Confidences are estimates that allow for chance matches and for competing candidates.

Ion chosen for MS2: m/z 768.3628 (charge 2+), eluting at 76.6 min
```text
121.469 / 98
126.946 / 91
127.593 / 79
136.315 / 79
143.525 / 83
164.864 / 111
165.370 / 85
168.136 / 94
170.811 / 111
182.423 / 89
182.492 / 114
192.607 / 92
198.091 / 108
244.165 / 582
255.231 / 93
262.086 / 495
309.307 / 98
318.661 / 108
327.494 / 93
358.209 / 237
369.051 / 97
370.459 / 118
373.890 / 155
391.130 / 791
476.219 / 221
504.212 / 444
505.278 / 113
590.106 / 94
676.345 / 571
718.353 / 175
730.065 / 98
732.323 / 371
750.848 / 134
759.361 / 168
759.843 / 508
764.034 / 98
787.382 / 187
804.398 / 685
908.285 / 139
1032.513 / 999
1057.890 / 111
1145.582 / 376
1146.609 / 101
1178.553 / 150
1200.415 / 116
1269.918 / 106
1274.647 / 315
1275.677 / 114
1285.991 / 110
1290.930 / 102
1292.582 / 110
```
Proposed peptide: M(ox)NEIK(succ)QGNFNPK
Chance of being right: 99%
Competing matches: n/a
Error: +1.6 ppm | Intensity explained: 65% | Bonds covered: 8 of 11 | Protein: Ribosome-recycling factor, mitochondrial (RRF1, P38771) | Residues: 70-81 | Organism: Saccharomyces cerevisiae
Fragment matches: 244.165 y2, 358.209 y3, 505.278 y4, 676.345 y6, 804.398 y7, 1032.513 y8, 1145.582 y9, 1274.647 y10, 262.086 b2, 391.130 b3, 504.212 b4, 732.323 b5, 787.382 y7-NH3, 476.219 a4, 759.361 precursor-H2O^2, 759.843 precursor-NH3^2

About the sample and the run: Sample species: Saccharomyces cerevisiae. The sample: material: mitochondria (mitoplasts); genotype: wild type; extract: anti-succinyllysine enrichment. Protein cleavage by trypsin. The fragmentation method was HCD, and the measurements were made on LTQ Orbitrap Elite.